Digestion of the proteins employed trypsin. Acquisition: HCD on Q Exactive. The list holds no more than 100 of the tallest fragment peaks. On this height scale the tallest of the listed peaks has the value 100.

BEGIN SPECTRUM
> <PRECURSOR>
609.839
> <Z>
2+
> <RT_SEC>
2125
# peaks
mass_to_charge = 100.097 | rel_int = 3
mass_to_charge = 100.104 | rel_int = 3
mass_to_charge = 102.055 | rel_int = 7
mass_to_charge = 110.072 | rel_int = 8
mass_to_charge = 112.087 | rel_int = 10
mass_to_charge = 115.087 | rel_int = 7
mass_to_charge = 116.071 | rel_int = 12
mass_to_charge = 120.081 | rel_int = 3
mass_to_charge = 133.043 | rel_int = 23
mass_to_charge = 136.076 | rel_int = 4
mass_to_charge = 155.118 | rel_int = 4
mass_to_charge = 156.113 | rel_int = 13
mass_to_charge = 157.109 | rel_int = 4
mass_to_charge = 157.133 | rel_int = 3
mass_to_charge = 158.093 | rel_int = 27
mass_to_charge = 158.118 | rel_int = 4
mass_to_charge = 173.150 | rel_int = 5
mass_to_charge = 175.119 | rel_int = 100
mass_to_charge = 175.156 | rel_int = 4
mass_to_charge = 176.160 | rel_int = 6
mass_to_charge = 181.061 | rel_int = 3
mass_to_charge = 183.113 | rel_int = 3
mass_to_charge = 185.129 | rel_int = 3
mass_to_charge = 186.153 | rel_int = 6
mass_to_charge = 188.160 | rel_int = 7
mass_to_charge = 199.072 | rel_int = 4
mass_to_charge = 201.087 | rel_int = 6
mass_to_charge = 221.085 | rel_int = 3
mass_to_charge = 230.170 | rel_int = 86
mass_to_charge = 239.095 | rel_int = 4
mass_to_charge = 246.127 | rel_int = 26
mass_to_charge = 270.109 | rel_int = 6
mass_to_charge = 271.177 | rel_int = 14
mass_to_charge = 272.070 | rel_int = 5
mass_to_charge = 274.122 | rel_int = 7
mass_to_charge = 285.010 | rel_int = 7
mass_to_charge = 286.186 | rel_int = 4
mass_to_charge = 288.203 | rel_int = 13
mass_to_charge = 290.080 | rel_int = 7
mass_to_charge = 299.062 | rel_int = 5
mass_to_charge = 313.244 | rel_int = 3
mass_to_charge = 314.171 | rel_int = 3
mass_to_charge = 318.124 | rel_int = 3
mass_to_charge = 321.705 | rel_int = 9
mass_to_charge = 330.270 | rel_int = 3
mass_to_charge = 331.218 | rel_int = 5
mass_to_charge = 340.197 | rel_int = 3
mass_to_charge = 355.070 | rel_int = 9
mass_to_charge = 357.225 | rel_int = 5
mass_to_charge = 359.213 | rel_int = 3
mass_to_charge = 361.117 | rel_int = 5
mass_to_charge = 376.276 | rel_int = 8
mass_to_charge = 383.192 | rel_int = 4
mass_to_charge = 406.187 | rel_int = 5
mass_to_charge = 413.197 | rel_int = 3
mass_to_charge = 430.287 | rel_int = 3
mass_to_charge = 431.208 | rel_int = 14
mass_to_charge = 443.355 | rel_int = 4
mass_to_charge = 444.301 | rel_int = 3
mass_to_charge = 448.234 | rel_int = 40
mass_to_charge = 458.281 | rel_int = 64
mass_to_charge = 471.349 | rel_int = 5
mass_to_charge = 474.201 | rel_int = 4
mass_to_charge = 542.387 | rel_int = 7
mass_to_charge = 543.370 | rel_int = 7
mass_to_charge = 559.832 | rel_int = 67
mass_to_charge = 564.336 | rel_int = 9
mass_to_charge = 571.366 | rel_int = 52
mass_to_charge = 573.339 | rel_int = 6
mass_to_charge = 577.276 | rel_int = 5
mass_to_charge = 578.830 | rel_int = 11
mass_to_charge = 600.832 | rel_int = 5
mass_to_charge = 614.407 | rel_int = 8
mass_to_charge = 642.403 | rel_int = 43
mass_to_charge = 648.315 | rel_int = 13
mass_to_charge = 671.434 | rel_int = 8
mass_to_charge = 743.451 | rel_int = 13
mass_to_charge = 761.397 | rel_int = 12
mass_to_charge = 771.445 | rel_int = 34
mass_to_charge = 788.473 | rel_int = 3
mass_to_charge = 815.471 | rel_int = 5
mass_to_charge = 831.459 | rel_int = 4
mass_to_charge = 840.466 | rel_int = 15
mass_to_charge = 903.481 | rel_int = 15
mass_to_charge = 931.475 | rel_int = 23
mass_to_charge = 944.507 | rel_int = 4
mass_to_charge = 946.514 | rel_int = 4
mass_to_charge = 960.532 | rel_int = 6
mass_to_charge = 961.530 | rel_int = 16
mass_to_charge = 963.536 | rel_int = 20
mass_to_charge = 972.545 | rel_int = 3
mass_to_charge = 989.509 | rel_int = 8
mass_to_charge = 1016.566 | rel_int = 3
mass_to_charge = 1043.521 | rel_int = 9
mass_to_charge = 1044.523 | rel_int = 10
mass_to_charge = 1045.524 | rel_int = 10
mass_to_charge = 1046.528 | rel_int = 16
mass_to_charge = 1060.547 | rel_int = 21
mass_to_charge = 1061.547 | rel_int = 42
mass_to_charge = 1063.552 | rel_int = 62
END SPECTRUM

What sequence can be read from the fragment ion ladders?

Precursor m/z 609.839 at 2+ works out to 1217.663 Da neutral mass.

y ladder as read from the C-terminus, with water plus a proton (19.018) as the base:
y1 175.119: +156.101 = R
y2 288.203: +113.084 = L/I
y3 448.234: +160.031 = C(+57.02)
y4 577.276: +129.042 = E
y5 648.315: +71.039 = A
y6 761.397: +113.082 = L/I
Subtract the last y ion from the whole peptide (MH+): 457.27 = possibly D + L/I, or E + V, or M + P, after taking off the terminal +229.16

The b ions, taken from the N-terminus, build up from a proton (1.007):
b 458.281: +457.274 = possibly D + L/I, or E + V, or M + P, after taking off the terminal +229.16
b 571.366: +113.085 = L/I
b 642.403: +71.037 = A
b 771.445: +129.042 = E
b 931.475: +160.030 = C(+57.02)
From the final b ion to the whole peptide (MH+ minus water): 269.19 = possibly L/I + R

Combined: [457.274]LAEC(cam)LR. These steps give only the mass of each gap. L = Leu or Ile.

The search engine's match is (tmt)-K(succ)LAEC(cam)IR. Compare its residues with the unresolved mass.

- (tmt)-K(succ): calculated 457.274, observed 457.274
The peptide's calculated mass is 1217.664 Da.

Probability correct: 90%
Annotated peaks:
ion	m/z
y1 +R	175.12
y2 +I	288.20
y3 +C(cam)	448.23
y4 +E	577.28
y5 +A	648.32
y6 +L	761.40
b1 +(tmt)-K(succ)	458.28
b2 +L	571.37
b3 +A	642.40
b4 +E	771.45
b5 +C(cam)	931.48
y1-H2O	157.11
y1-NH3	158.09
y2-NH3	271.18
y3-NH3	431.21
a1	430.29
a2	543.37
a3	614.41
a4	743.45
a5	903.48
p-H2O++	600.83
internal LAE	314.17
internal AEC(cam)	361.12
internal LAEC(cam)	474.20
imm(E)	102.06
imm(R-NH3)	112.09
imm(C(cam))	133.04
tag ion	230.17